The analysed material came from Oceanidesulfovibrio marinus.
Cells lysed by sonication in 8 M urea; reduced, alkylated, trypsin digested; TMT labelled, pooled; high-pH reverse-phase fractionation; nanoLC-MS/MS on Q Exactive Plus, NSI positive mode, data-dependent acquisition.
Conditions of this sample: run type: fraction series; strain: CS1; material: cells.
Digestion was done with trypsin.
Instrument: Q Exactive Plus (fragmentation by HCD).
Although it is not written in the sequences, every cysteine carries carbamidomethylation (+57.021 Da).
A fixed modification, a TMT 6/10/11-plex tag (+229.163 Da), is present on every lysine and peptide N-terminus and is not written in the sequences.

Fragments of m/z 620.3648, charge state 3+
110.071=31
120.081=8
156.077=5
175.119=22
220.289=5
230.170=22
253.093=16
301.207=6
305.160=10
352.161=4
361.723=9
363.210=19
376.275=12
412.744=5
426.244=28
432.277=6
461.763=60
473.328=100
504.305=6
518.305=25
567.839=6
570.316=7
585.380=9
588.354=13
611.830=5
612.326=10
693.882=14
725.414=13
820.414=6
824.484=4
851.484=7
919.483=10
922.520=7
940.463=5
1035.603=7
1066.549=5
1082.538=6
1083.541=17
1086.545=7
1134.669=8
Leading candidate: ELLHEALVHDPK, probability 99%
Modified residues: only the fixed ones | Elemental formula: C79[13C]8H141N19[15N]2O23 | Calculated monoisotopic mass: 1858.0718 Da | Matched intensity: 74% | Bonds covered: 9 of 11 | Measured neutral mass: 1858.073 Da
Peak identities:
immonium H 110.071
whole tag 230.170
internal-HD 253.093
internal-VHD 352.161
b4²⁺ 361.723
y4²⁺ 363.210
y1 376.275
y5²⁺ 412.744
b5²⁺ 426.244
b6²⁺ 461.763
y2 473.328
b7²⁺ 518.305
b8²⁺ 567.839
b3 585.380
y3 588.354
b10²⁺ 693.882
y4 725.414
y5 824.484
b5 851.484
b6 922.520
b7 1035.603
b8 1134.669